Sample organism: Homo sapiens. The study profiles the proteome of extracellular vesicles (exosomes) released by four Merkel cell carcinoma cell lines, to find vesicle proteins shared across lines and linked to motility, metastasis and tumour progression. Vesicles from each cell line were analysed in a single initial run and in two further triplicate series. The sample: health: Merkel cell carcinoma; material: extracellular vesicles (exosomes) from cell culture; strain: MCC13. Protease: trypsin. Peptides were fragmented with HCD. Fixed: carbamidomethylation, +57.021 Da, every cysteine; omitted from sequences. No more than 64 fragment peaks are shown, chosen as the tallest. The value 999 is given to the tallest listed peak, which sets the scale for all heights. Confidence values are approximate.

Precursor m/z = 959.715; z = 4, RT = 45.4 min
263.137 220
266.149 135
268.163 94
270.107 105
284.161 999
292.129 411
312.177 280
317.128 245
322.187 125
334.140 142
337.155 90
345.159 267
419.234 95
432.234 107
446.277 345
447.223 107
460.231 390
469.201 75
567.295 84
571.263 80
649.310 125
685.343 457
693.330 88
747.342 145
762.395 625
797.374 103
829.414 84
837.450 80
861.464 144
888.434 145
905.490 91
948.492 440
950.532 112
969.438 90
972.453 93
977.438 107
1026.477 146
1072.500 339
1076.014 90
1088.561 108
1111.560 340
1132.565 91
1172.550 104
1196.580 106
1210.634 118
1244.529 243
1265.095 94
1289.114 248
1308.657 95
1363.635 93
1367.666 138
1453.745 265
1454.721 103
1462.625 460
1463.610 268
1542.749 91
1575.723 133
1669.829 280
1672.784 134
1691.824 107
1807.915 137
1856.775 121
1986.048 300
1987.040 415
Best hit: [Acetyl]-AAVYQPQPHPQPPPYGHCVTDSGVVYSVGMQWLK
Est. probability: 0.90
Molecular formula: C175H255N45O49S2
Explained intensity: 40%
Protein's organism: Homo sapiens
Neutral mass: 3834.831 Da
Order not shown by the fragments: A1-V3, Q5-Q11, P12-V19, T20-V24, G29-Q31, W32-K34
Fragment ions: 446.277 -> y3, 762.395 -> y6, 861.464 -> y7, 948.492 -> y8, 1111.560 -> y9, 1210.634 -> y10, 1669.829 -> y15, 1289.114 -> y23^2+, 284.161 -> b3, 447.223 -> b4, 266.149 -> b3-H2O, 317.128 -> internal GMQ, 460.231 -> internal PQPH, 649.310 -> internal PPPYGH, 685.343 -> internal PQPHPQ